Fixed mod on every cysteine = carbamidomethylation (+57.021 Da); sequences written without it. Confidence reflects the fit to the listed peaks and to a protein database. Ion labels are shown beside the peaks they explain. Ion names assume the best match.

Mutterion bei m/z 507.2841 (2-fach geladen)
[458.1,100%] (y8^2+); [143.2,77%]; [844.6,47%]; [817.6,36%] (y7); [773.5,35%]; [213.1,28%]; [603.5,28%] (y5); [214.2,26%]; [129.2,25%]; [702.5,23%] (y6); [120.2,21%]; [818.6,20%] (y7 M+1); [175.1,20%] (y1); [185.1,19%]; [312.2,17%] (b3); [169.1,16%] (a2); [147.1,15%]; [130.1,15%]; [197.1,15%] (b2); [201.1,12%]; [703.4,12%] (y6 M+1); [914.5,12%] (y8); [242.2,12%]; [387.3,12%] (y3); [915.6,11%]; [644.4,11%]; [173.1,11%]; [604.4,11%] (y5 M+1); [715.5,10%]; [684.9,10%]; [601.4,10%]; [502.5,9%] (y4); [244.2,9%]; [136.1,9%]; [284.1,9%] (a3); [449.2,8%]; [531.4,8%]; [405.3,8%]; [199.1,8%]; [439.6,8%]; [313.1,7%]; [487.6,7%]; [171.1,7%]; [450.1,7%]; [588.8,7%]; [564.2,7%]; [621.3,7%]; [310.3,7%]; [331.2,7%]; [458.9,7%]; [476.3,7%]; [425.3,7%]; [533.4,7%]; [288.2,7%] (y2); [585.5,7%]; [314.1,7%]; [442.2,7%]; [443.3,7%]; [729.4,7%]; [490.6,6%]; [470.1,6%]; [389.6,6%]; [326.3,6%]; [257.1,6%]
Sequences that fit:
1. VPDVTDVIR - 99%
Modifications: none; Calculated monoisotopic mass: 1012.5553 Da; Mass error: -1.6 ppm; Matched intensity: 36%; Bond coverage: 8 of 8; Protein match: Uncharacterized protein (A0A913WSK1); Taxon: Exaiptasia diaphana; Measured neutral mass: 1012.554 Da

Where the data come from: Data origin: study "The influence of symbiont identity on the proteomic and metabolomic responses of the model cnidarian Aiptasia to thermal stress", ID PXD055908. Biological source: Exaiptasia diaphana. Sample conditions: material: host tissue fraction (symbionts removed). Enzymatic digestion was performed using trypsin. MS instrument: Orbitrap Fusion Lumos | fragmentation: HCD. Fragment masses are of low resolution, good to about 0.5 m/z.